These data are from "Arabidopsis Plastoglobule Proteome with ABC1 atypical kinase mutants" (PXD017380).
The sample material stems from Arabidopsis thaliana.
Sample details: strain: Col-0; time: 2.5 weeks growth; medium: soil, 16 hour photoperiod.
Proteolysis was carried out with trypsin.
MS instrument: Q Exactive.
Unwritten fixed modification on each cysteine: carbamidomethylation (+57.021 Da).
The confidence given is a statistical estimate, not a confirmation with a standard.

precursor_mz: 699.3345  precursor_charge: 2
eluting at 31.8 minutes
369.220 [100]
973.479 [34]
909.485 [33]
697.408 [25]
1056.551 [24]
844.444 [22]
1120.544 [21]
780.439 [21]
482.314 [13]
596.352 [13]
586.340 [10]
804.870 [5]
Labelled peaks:
369.22	y3
482.31	y4
596.35	y5
697.41	y6
844.44	y7
973.48	y8
1120.54	y9
780.44	y7-CH4SO
909.49	y8-CH4SO
1056.55	y9-CH4SO
Putative peptide: GGYFEM[Oxidation]TNLPPR
How sure: 65%
Competing matches: GGYFEM[Oxidation]TNIPPR - 35%
These differ only by I and L, which have the same mass.
Measured neutral mass: 1396.654 Da